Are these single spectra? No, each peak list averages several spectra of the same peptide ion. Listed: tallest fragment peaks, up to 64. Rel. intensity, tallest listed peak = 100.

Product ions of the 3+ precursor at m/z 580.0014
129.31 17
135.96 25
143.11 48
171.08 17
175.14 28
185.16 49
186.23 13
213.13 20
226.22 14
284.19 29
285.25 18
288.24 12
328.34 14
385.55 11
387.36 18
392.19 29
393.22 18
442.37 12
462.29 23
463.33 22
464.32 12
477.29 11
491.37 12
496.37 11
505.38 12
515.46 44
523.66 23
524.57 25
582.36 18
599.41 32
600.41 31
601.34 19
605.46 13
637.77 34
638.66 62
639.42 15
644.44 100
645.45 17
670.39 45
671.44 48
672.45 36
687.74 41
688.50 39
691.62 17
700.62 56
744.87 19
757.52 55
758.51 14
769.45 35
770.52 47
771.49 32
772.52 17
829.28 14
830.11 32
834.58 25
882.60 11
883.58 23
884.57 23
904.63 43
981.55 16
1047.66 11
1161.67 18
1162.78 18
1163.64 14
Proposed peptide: LPKPPATEFLEQVLR - very high
Molecular formula: C81H132N20O22; Monoisotopic mass: 1736.9825 Da; Protein match: Acetolactate synthase 2, chloroplastic (ALS2, Q41769); Protein positions: 248-262; Protein's organism: Zea mays; Order not shown by the fragments: L1-K3, P4-E8
Fragment annotation: {"y(1)": 175.14, "y(2)": 288.24, "y(3)": 387.36, "b(9)++": 491.37, "y(4)": 515.46, "y(5)": 644.44, "y(5) isotope": 645.45, "y(12)-H2O++": 691.62, "y(12)++": 700.62, "y(6)": 757.52, "y(6) isotope": 758.51, "b(8)": 834.58, "y(7)": 904.63, "b(9)": 981.55}

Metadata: The sample comes from Zea mays. The experiment used HCD for fragmentation. MS2 resolution: low (0.5 m/z tolerance).